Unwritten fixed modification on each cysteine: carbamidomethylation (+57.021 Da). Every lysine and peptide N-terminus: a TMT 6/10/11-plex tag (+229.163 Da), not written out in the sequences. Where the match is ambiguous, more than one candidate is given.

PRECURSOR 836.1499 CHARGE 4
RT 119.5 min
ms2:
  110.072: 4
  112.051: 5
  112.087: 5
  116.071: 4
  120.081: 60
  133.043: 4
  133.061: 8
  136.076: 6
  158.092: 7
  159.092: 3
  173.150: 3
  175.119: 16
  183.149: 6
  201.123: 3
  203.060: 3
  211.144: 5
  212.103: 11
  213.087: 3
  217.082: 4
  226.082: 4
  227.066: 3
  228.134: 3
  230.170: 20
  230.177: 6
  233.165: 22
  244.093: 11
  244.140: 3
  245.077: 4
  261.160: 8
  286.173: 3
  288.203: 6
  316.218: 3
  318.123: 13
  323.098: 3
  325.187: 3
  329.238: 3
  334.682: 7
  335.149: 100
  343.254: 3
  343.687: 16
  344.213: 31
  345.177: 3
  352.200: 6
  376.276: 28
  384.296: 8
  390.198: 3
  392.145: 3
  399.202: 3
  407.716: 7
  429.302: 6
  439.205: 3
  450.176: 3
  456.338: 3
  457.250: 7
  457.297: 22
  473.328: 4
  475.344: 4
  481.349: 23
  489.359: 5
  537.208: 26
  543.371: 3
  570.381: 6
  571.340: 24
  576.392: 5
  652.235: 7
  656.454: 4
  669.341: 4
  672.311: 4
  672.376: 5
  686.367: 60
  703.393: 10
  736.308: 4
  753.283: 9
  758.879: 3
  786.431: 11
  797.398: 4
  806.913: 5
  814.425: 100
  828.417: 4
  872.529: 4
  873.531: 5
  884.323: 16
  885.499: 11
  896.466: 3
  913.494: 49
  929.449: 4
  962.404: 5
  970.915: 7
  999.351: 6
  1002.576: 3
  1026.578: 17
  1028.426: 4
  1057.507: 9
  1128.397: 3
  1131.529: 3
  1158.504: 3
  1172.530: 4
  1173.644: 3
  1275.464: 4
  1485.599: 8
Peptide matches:
#1 NLNDQVLFIDQGNRPLFEDMTDSDCR - near certain
Molecular formula: C138[13C]4H222N39[15N]O49S2
Theoretical neutral mass: 3340.5655 Da
Error: +1.5 ppm
Intensity explained: 71%
Bonds covered: 21 of 25
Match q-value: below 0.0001
Protein match: Interleukin-18 (IL18, Q14116)
Position in protein: 50-75
Protein's organism: Homo sapiens
Measured neutral mass: 3340.570 Da
Assigned peaks:
  112.087 imm R-NH3
  120.081 imm F
  133.043 imm C(cam)
  158.092 y1-NH3+
  175.119 y1+
  183.149 internal PL-CO
  211.144 internal PL
  217.082 internal TD
  227.066 internal ED-H2O
  228.134 internal LN
  230.170 intact tag
  233.165 internal LF-CO
  244.093 internal DQ
  245.077 internal ED
  261.160 internal LF
  316.218 a1+
  318.123 y2-NH3+
  335.149 y2+
  344.213 b1+
  392.145 internal FED
  429.302 a2+
  450.176 y3+
  457.297 b2+
  537.208 y4+
  571.340 b3+
  652.235 y5+
  669.341 b4-NH3+
  686.367 b4+
  753.283 y6+
  786.431 a5+
  797.398 b5-NH3+
  814.425 b5+
  884.323 y7+
  885.499 a6+
  896.466 b6-NH3+
  913.494 b6+
  962.404 y16-NH3++
  970.915 y16++
  999.351 y8+
  1026.578 b7+
  1028.426 y17++
  1128.397 y9+
  1158.504 y19++
  1173.644 b8+
  1275.464 y10+
  1485.599 y12+
Likely co-fragmented peptide: LISLTDENALSGNEELTVK/3 at m/z 835.47, with y1+ 376.276, b2+ 456.338, y2+ 475.344, b3+ 543.371, y3+ 576.392, b4+ 656.454, b6+ 872.529

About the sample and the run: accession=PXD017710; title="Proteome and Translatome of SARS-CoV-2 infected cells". This sample is of Homo sapiens origin. Conditions of this sample: run type: fraction series; material: cells; fraction: 3. Protein cleavage by trypsin. Run on Q Exactive HF, fragmented with HCD.